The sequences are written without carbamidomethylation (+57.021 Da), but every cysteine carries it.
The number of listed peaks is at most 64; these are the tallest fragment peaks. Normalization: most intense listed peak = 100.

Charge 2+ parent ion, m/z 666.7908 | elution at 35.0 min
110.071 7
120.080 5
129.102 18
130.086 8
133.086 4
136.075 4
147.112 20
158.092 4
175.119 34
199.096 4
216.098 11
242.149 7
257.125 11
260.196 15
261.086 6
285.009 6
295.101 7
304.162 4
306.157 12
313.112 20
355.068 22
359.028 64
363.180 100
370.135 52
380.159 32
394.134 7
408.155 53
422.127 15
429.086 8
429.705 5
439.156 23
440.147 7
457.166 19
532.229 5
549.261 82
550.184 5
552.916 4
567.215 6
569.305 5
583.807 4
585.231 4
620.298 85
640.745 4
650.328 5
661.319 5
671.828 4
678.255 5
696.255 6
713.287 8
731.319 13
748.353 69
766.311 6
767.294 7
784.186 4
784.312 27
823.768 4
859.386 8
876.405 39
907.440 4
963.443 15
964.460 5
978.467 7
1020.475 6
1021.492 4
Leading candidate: [Gln->pyro-Glu]-QSNGSQQAWGMR (prob. 0.99)
Mods: cyclisation to pyroglutamate on the N-terminus
Theoretical neutral mass: 1331.5677 Da
Precursor error: -0.5 ppm
Bonds covered: 9 of 11
Protein: Band 4.1-like protein 5 (EPB41L5, Q9HCM4)
Residues: 401-412
Protein's organism: Homo sapiens
Precursor neutral mass: 1331.567 Da
Residues the ladder does not order: Q1-N3
Peak assignments: y1-NH3 = 158.092, y1 = 175.119, int. SQ = 216.098, int. QQ = 257.125, b3-H2O = 295.101, y2 = 306.157, b3 = 313.112, y3 = 363.180, b4 = 370.135, b5-H2O = 439.156, b5-NH3 = 440.147, b5 = 457.166, y4-NH3 = 532.229, y4 = 549.261, b6-H2O = 567.215, b6 = 585.231, y5 = 620.298, b7-NH3 = 696.255, b7 = 713.287, y6-NH3 = 731.319, y6 = 748.353, b8-H2O = 766.311, b8-NH3 = 767.294, b8 = 784.312, y7-NH3 = 859.386, y7 = 876.405, y8 = 963.443, y9 = 1020.475

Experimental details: The sample is from Homo sapiens. Fragmented using HCD.